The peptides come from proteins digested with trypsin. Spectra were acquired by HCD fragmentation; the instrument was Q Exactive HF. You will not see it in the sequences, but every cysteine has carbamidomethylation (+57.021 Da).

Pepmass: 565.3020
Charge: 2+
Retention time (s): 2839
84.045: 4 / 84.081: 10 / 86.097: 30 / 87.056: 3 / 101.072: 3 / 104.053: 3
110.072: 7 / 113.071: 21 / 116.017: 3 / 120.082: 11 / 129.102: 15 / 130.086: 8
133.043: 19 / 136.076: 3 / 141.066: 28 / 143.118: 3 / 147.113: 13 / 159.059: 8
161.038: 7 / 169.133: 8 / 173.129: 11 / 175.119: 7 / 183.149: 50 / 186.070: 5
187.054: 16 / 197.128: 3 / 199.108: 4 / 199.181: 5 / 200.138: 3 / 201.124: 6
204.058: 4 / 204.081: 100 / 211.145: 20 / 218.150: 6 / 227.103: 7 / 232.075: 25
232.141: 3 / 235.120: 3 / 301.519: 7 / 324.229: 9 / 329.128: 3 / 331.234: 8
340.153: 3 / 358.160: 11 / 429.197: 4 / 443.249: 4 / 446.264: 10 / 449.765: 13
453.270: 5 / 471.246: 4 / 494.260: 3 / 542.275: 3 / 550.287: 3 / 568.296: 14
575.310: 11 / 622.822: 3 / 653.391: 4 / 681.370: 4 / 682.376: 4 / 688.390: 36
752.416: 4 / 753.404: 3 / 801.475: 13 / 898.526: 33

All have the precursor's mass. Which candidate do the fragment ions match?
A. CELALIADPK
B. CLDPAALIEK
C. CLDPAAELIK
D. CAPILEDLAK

Candidate D. Ion matches (b and y): 1 for A, 1 for B, 1 for C and 11 for D.

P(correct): 99%
Matched peaks: 147.11 y1, 218.15 y2, 331.23 y3, 446.26 y4, 575.31 y5, 688.39 y6, 801.48 y7, 898.53 y8, 449.77 y8++, 232.08 b2, 329.13 b3, 129.10 y1-H2O, 130.09 y1-NH3, 200.14 y2-H2O, 201.12 y2-NH3, 133.04 a1, 204.08 a2, 183.15 PI-CO internal, 211.15 PI internal, 324.23 PIL internal, 340.15 LED-H2O internal, 358.16 LED internal, 429.20 EDLA internal, 453.27 PILE internal, 471.25 ILED internal, 568.30 PILED internal, 84.05 imm E-H2O, 84.08 imm K-NH3, 86.10 imm L/I